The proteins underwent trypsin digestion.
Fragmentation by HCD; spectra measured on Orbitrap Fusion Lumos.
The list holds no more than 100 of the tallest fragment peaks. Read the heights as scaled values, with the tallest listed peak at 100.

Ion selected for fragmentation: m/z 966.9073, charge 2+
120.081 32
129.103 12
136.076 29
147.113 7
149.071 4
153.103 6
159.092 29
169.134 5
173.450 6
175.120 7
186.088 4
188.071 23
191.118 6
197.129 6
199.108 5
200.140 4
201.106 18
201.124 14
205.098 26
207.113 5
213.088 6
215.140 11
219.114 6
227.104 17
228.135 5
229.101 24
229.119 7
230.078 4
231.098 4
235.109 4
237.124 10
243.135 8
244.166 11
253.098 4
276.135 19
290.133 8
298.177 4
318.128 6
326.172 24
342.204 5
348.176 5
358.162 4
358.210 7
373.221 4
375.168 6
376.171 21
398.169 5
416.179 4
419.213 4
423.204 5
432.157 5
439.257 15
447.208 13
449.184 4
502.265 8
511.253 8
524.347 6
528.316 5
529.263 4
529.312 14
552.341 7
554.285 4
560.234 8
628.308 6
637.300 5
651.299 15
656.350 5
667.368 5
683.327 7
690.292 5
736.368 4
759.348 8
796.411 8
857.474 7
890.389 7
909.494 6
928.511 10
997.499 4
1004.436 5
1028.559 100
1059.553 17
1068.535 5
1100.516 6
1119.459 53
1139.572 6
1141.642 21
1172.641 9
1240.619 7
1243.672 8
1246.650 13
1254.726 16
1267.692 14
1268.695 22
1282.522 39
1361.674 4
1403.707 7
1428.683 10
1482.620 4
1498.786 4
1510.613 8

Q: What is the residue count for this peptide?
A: 15 residues long.

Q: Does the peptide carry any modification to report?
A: Modifications to report: none.

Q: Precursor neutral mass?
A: By the relation M = (m/z − 1.00728) × 2, M is 1931.800 Da.

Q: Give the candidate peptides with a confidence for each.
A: {"REVNEMMNDYPMFAW": "firm"}

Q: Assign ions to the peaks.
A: 120.081: imm F; 136.076: imm Y; 159.092: imm W; 205.098: y1; 276.135: y2; 376.171: int PMF; 423.204: y3; 447.208: int PMFA; 560.234: b9++; 628.308: b5; 651.299: y5; 690.292: b11++; 759.348: b6; 890.389: b7; 1004.436: b8; 1119.459: b9; 1282.522: b10; 1482.620: a12; 1510.613: b12